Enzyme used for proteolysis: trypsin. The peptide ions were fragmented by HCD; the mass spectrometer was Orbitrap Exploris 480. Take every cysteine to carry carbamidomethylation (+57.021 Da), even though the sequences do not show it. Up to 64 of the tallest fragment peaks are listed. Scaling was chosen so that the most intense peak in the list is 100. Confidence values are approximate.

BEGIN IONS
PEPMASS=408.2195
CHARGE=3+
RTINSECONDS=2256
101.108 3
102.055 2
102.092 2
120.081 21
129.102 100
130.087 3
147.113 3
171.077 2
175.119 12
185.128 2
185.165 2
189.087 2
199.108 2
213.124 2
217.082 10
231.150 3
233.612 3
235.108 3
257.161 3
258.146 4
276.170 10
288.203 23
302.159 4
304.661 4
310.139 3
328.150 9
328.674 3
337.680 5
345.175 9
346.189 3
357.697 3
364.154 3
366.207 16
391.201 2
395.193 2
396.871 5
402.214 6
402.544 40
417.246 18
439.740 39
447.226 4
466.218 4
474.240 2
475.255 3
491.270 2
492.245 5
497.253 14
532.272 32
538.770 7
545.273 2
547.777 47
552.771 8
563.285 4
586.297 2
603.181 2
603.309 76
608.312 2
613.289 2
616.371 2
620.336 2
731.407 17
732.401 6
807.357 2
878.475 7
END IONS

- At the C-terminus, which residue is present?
  R (arginine).

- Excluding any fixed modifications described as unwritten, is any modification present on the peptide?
  None to report.

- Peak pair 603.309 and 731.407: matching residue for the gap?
  The interval measures 128.098 and matches lysine (K), residue mass 128.095.

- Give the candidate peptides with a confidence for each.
  KTDFKADEIR - near certain

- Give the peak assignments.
  101.11 -> a1, 102.06 -> imm. E, 120.08 -> imm. F, 175.12 -> y1, 189.09 -> internal TD-CO, 213.12 -> b2-NH3, 217.08 -> internal TD, 276.17 -> internal FK, 288.20 -> y2, 302.16 -> y5^2+, 328.15 -> b3-NH3, 337.68 -> b6-NH3^2+, 345.18 -> b3, 346.19 -> b6^2+, 366.21 -> y6^2+, 395.19 -> b7-NH3^2+, 402.21 -> p-H2O^3+, 402.54 -> p-NH3^3+, 417.25 -> y3, 439.74 -> y7^2+, 492.25 -> b4, 497.25 -> y8^2+, 532.27 -> y4, 538.77 -> y9-H2O^2+, 547.78 -> y9^2+, 603.31 -> y5, 620.34 -> b5, 731.41 -> y6, 878.48 -> y7

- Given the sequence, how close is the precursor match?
  Expected m/z 408.2191; deviation +1.1 ppm.

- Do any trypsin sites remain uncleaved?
  Missed cleavages: 2; C-terminal to K1 and K5.

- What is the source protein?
  Peptidase M16 inactive domain protein (BILFYP9_03459, A0A6N2WHT5, Bacteroides intestinalis), residues 549 to 558; number of other genes with the same peptide: 6.

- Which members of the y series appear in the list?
  y1, y2, y3, y4, y5, y6, y7, y8 and y9.